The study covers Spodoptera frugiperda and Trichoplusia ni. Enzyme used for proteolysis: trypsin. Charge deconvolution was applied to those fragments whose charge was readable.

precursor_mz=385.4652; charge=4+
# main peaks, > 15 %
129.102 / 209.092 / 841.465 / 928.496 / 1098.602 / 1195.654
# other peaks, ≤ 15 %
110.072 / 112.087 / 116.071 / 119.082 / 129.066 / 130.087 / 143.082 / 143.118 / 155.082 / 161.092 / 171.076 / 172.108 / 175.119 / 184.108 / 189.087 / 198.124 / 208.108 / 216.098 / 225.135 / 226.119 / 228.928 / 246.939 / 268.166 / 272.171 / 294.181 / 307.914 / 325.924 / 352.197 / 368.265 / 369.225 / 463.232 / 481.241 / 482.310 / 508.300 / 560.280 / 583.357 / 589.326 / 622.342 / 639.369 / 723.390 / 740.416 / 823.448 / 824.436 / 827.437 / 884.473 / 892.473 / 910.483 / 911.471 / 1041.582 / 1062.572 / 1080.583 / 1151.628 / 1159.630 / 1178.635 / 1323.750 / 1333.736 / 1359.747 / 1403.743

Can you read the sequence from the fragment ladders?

Precursor neutral mass is 1537.832 Da (m/z 385.4652, charge state 4+).

y fragments, read from the C-terminus, starting with one water and one proton (19.018):
y1 175.119: +156.101 = R
y2 272.171: +97.052 = P
y3 369.225: +97.054 = P
y5 639.369: +270.144 = possibly N + R (order not shown)
y6 740.416: +101.047 = T
y7 841.465: +101.049 = T
y8 928.496: +87.031 = S
y9 1041.582: +113.086 = L/I
y10 1098.602: +57.020 = G
y11 1195.654: +97.052 = P
y12 1323.750: +128.096 = K
Remaining mass between the last y ion and MH+: 215.09 = possibly N + T, or Q + S (order not shown)

Partial sequence: (215.09 Da)KPGLSTT(270.144 Da)PPR. Mass does not tell L from I, so L stands for either.

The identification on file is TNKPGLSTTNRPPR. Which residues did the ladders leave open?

215.09 = TN (calculated 215.091)
270.144 = NR (calculated 270.144)
Whole peptide: calculated 1537.832 Da, measured 1537.832.

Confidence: firm
Fragment matches:
- imm(R-NH3), 112.087
- internal PG, 155.082
- internal ST-CO, 161.092
- internal ST-H2O, 171.076
- y(1), 175.119
- internal ST, 189.087
- b(2), 216.098
- internal PGL, 268.166
- y(2), 272.171
- y(3)-NH3, 352.197
- y(3), 369.225
- b(5)-NH3, 481.241
- y(4)-NH3, 508.300
- y(11)-H2O(2+), 589.326
- y(5)-NH3, 622.342
- y(5), 639.369
- y(6)-NH3, 723.390
- y(6), 740.416
- y(7)-H2O, 823.448
- y(7)-NH3, 824.436
- y(7), 841.465
- y(8)-H2O, 910.483
- y(8)-NH3, 911.471
- y(8), 928.496
- y(9), 1041.582
- y(10)-H2O, 1080.583
- y(10), 1098.602
- y(11)-NH3, 1178.635
- y(11), 1195.654
- y(12), 1323.750